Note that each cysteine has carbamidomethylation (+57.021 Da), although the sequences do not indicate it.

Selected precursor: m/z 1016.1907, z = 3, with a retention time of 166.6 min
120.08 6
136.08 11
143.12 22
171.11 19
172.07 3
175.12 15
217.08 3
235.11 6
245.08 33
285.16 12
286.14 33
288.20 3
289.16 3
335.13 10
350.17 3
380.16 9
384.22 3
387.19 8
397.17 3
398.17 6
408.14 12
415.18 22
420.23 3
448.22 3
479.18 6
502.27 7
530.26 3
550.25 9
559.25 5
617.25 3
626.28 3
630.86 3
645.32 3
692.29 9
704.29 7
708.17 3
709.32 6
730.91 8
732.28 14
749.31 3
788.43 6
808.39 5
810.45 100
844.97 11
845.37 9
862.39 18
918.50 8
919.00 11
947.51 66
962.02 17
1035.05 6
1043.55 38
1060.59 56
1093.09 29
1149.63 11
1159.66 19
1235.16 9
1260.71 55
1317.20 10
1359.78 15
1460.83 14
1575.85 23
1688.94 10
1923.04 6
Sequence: AVDEYGNLVYSFIDTVTVLHPYYVIR
Certainty: almost certain
Modified residues: none
Calculated mass: 3045.5488 Da
Precursor mass error: +0.5 ppm
Explained intensity: 91%
Bonds covered: 20 of 25
Observed mass: 3045.550 Da
Residues whose order the peaks leave open: A1-V2, G6-N7, P21-V24
Peak identities: 120.08 immonium F, 136.08 immonium Y, 143.12 a2, 171.11 b2, 172.07 int(GN), 175.12 y1, 217.08 int(DT), 235.11 int(SF), 245.08 int(DE), 285.16 int(GNL), 286.14 b3, 288.20 y2, 335.13 int(YGN), 350.17 int(VYS), 380.16 int(YSF-H2O), 384.22 int(GNLV), 387.19 a4, 397.17 b4-H2O, 398.17 int(YSF), 408.14 int(DEY), 415.18 b4, 448.22 int(YGNL), 617.25 b6-H2O, 630.86 y10++, 730.91 y12++, 732.28 b7-NH3, 749.31 b7, 788.43 y13++, 810.45 y6, 844.97 y14++, 845.37 b8-NH3, 862.39 b8, 918.50 y15++, 919.00 y15++ isotope, 947.51 y7, 962.02 y16++, 1035.05 y17-NH3++, 1043.55 y17++, 1060.59 y8, 1093.09 y18++, 1149.63 y19++, 1159.66 y9, 1235.16 y21++, 1260.71 y10, 1359.78 y11, 1460.83 y12, 1575.85 y13, 1688.94 y14, 1923.04 y16

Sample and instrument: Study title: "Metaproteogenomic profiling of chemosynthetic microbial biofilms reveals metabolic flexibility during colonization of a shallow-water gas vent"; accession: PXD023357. Sample details: organism: microbial mat metagenome (Epsilon- and Gammaproteobacteria); material: filamentous microbial biofilm; setting: shallow-water marine gas vent, about 3 m depth; extract: total protein, Laemmli buffer and urea, in-gel trypsin digest; method: label-free nanoLC-MS/MS, C18, Q Exactive HF, data-dependent acquisition. The peptides come from proteins digested with trypsin.